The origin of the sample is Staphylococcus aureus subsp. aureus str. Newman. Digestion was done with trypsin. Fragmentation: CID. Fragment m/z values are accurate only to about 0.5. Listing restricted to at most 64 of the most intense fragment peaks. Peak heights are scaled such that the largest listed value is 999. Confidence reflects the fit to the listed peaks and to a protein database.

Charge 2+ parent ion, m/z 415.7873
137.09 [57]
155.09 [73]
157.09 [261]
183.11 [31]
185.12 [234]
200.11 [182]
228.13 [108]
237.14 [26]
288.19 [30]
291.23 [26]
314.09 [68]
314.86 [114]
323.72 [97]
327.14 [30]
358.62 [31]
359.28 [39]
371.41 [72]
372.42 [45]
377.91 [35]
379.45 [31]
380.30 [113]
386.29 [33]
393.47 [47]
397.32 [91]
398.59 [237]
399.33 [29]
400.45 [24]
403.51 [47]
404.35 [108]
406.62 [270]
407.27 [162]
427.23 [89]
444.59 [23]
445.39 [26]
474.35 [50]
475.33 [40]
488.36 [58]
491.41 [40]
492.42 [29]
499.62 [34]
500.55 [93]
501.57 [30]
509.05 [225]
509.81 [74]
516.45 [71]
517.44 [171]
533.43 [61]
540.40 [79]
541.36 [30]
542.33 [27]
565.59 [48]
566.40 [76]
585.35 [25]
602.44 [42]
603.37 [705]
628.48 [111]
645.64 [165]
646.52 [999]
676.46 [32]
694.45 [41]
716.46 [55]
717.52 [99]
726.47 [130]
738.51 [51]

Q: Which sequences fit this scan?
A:
1) AIELLK[Label:13C(6)15N(2)]K[Label:13C(6)15N(2)] [almost certain]

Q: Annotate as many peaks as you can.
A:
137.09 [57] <unknown>
155.09 [73] <y1>
157.09 [261] <a2>
183.11 [31] <unknown>
185.12 [234] <b2>
200.11 [182] <unknown>
228.13 [108] <unknown>
237.14 [26] <unknown>
288.19 [30] <unknown>
291.23 [26] <y2>
314.09 [68] <unknown>
314.86 [114] <y5-H2O²⁺>
323.72 [97] <y5²⁺>
327.14 [30] <unknown>
358.62 [31] <unknown>
359.28 [39] <unknown>
371.41 [72] <unknown>
372.42 [45] <unknown>
377.91 [35] <unknown>
379.45 [31] <unknown>
380.30 [113] <y6²⁺>
386.29 [33] <unknown>
393.47 [47] <unknown>
397.32 [91] <unknown>
398.59 [237] <unknown>
399.33 [29] <a4>
400.45 [24] <unknown>
403.51 [47] <unknown>
404.35 [108] <y3>
406.62 [270] <parent-H2O²⁺>
407.27 [162] <unknown>
427.23 [89] <b4>
444.59 [23] <unknown>
445.39 [26] <unknown>
474.35 [50] <unknown>
475.33 [40] <unknown>
488.36 [58] <unknown>
491.41 [40] <unknown>
492.42 [29] <unknown>
499.62 [34] <unknown>
500.55 [93] <unknown>
501.57 [30] <unknown>
509.05 [225] <unknown>
509.81 [74] <unknown>
516.45 [71] <unknown>
517.44 [171] <y4>
533.43 [61] <unknown>
540.40 [79] <b5>
541.36 [30] <b5 iso1>
542.33 [27] <unknown>
565.59 [48] <unknown>
566.40 [76] <unknown>
585.35 [25] <unknown>
602.44 [42] <unknown>
603.37 [705] <unknown>
628.48 [111] <y5-H2O>
645.64 [165] <unknown>
646.52 [999] <y5>
676.46 [32] <b6>
694.45 [41] <unknown>
716.46 [55] <unknown>
717.52 [99] <unknown>
726.47 [130] <unknown>
738.51 [51] <unknown>

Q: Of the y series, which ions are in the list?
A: y1, y2, y3, y4, y5 and y6.

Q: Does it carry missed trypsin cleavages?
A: Missed cleavages: none.

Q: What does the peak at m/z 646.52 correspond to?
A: m/z 646.52 = y5; the last 5 residues (ELLKK), charge 1+.

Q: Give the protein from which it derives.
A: Arginine--tRNA ligase (argS, A6QER9), residues 470 to 476; it is shared, with other genes numbering 1.